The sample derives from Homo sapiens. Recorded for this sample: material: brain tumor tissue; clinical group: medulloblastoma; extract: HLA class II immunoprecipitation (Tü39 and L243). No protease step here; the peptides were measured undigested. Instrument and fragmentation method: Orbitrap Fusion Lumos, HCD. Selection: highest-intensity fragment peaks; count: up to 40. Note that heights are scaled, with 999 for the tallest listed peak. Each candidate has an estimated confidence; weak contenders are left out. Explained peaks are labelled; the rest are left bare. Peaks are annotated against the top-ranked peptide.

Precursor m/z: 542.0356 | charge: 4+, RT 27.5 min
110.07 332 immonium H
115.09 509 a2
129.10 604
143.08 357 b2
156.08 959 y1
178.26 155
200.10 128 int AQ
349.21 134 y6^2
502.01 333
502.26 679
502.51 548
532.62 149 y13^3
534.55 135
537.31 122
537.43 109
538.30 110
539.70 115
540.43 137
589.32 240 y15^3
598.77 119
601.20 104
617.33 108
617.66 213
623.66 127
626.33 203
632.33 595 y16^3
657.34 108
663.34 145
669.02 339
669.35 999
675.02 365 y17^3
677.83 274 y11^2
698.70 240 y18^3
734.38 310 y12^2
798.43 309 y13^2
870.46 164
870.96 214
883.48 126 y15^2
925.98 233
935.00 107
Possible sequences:
1. AAQEAVKLYNNHEIRSGKH 0.99
Formula: C93H149N31O29
Monoisotopic mass: 2164.1137 Da
Intensity explained: 45%
From protein: Heterogeneous nuclear ribonucleoprotein Q (SYNCRIP, O60506)
Position in protein: 215-233
Protein's organism: Homo sapiens
Observed mass: 2164.113 Da